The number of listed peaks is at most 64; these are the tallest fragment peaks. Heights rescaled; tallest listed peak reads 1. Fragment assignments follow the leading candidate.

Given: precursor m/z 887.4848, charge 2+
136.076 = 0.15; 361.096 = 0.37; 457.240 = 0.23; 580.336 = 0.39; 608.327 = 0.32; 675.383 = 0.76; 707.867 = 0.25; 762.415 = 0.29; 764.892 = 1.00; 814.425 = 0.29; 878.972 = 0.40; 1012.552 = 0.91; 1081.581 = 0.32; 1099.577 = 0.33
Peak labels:
- 457.240: b8++
- 580.336: a5
- 608.327: b5
- 675.383: y6
- 707.867: b13++
- 762.415: y7
- 764.892: b14++
- 814.425: b15++
- 878.972: parent-NH3++
- 1012.552: b9
- 1099.577: b10
Likeliest peptide: RHSNIPAHVSPAFNVK
Match confidence: fairly high, 90%
Alternative assignments: none in contention
Modifications: none
Formula: C79H124N26O21
Theoretical neutral mass: 1772.9434 Da
Matched intensity: 86%
Bond coverage: 7 of 15
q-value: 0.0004
Protein: Small ribosomal subunit protein uS17 (rps11, Q54S90)
Taxon: Dictyostelium discoideum
Residues the ladder does not order: R1-I5, P6-H8, P11-F13

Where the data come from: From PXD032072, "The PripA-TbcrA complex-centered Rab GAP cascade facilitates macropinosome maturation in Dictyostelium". In terms of species, the sample is from Dictyostelium discoideum. Anti-GFP immunoprecipitation from cell lysates, SDS-PAGE, lane cut into three slices, in-gel trypsin digestion; Easy-nLC1000 C18 120 min gradient, Q Exactive top-15 DDA HCD. Digested with trypsin. Mass spectrometer Q Exactive, fragmentation HCD.